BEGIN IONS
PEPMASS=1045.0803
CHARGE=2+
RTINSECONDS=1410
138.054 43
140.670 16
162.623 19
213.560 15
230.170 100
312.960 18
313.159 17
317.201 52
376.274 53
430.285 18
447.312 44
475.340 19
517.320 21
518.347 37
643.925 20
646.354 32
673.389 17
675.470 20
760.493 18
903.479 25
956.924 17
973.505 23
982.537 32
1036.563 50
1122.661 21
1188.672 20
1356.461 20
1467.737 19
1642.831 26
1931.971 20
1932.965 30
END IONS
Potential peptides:
- (+229.16)-SISEQQALNEELAAK(+229.16)	confident
Modifications: a TMT 6/10/11-plex tag on the N-terminus and a TMT 6/10/11-plex tag on K15; Elemental formula: C84[13C]8H155N21[15N]2O31; Explained intensity: 52%; Bonds covered: 8 of 14; Protein match: Microtubule actin crosslinking factor 1 (MACF1, A0A8V0Z4R2); Position in protein: 1456-1470; Species: Gallus gallus; Measured neutral mass: 2088.146 Da; Order not shown by the fragments: Q5-A7, L8-L12
Ions assigned: 230.17 = tag ion; 317.20 = b1; 376.27 = y1; 430.29 = b2; 447.31 = y2; 517.32 = b3; 518.35 = y3; 646.35 = b4; 973.51 = b7; 1036.56 = precursor-NH3^2; 1642.83 = b13

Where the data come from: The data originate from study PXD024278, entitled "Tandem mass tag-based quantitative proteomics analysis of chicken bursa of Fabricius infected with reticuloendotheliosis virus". The sample was taken from Gallus gallus. Experimental condition: strain: specific-pathogen-free chicken; material: bursa of Fabricius; fraction: 5. Digestion was done with trypsin. Tandem mass spectra were obtained on Q Exactive Plus by means of HCD fragmentation.